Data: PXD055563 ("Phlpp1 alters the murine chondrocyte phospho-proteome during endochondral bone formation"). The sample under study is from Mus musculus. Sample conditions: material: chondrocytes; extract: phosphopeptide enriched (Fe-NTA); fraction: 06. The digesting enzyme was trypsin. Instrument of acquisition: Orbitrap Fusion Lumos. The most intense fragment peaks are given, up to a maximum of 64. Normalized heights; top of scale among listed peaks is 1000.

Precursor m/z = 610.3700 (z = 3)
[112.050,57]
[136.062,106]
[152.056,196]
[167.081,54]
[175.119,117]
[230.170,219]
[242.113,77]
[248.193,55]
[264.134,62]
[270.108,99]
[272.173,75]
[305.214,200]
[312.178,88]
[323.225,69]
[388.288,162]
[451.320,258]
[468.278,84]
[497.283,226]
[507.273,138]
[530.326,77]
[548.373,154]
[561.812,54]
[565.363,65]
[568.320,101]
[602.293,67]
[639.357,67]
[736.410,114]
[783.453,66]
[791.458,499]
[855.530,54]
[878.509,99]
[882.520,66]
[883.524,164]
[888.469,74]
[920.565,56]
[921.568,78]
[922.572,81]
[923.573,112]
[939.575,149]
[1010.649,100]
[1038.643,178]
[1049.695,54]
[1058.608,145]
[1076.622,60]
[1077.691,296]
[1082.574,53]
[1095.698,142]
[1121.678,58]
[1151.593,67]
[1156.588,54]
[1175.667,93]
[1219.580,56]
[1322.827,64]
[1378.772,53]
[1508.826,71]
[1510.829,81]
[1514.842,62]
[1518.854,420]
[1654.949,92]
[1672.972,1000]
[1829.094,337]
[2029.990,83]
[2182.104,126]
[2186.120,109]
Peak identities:
m/z 451.320: y(1)
m/z 565.363: y(2)
m/z 791.458: y(4)
m/z 1322.827: y(6)
m/z 507.273: b(2)
m/z 939.575: b(3)
m/z 1038.643: b(4)
m/z 1378.772: b(7)
m/z 921.568: b(3)-H2O
m/z 1010.649: a(4)
m/z 1829.094: precursor
m/z 305.214: tag ion
m/z 922.572: b(3)-H2O isotope
Candidate: (tmtpro)-SDK(tmtpro)VPENK(tmtpro)
Est. probability: 0.99
Modified residues: a TMTpro tag on the N-terminus, a TMTpro tag on K3 and a TMTpro tag on K8; Elemental formula: C62[13C]21H140N14[15N]6O24; Monoisotopic mass: 1828.0876 Da; Bonds covered: 5 of 7; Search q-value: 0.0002; Stretches of unproven order: S1-D2, P5-E6